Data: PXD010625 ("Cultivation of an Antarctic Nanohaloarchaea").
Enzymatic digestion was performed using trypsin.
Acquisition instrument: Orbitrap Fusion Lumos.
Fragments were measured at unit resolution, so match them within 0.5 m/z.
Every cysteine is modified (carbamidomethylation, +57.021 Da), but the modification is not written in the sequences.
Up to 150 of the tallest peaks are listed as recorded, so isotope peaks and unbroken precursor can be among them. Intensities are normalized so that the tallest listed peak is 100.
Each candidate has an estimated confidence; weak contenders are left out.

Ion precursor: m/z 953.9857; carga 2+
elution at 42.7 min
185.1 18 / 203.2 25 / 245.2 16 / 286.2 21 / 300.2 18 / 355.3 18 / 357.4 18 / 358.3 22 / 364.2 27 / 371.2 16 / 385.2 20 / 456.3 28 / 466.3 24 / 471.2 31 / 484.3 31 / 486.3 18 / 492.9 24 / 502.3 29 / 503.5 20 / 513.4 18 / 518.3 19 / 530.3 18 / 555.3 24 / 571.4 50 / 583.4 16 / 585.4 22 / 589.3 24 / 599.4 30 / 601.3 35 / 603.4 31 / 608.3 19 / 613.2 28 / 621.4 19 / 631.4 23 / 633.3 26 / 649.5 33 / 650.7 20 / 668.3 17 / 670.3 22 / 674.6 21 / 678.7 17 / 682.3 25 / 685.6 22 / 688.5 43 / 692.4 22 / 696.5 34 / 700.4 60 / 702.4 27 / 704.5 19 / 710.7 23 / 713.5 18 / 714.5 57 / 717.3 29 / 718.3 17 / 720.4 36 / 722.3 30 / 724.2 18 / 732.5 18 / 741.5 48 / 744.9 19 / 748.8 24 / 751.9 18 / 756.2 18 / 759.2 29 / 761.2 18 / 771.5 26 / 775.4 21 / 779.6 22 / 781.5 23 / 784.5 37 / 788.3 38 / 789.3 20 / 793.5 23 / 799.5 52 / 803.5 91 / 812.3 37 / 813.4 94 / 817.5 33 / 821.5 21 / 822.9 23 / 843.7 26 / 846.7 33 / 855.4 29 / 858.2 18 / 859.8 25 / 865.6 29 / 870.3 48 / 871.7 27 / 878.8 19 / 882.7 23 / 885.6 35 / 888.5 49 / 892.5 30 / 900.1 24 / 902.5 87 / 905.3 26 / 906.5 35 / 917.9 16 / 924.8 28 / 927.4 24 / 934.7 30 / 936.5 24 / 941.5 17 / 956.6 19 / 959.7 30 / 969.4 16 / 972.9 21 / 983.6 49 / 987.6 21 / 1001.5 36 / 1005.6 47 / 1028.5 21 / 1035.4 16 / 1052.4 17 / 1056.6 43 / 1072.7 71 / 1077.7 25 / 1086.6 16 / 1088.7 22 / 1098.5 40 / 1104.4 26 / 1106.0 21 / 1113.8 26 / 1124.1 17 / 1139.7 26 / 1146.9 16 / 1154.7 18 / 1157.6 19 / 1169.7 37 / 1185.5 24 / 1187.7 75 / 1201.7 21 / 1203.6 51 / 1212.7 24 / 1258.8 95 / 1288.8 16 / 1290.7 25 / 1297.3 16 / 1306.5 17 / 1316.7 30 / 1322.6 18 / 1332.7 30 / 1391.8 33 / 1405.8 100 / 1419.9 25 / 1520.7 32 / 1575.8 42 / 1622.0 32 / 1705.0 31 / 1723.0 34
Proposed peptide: LATSEFADAVVDKIDELA [very strong, 99%]
Elemental formula: C84H135N19O31
Intensity explained: 28%
Backbone bonds with an ion: 12 of 17
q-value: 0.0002
Stretches of unproven order: L1-A2, S4-E5, K13-D15, L17-A18
Peak labels: 1405.8 [y13] | 1258.8 [y12] | 803.5 [y7] | 902.5 [y8] | 1187.7 [y11] | 1072.7 [y10] | 888.5 [b9-H2O or y17-H2O(2+)] | 1005.6 [b10] | 688.5 [y6] | 1575.8 [b15] | 720.4 [b7] | 1001.5 [y9] | 906.5 [b9] | 1723.0 [y16] | 817.5 [b8-H2O] | 649.5 [b6] | 1622.0 [y15] | 1705.0 [b16] | 484.3 [b5-H2O] | 502.3 [b5] | 702.4 [b7-H2O] | 203.2 [y2] | 631.4 [b6-H2O] | 692.4 [a7] | 987.6 [b10-H2O] | 1201.7 [b12-H2O] | 286.2 [b3] | 621.4 [a6] | 355.3 [b4-H2O] | 1086.6 [b11-H2O]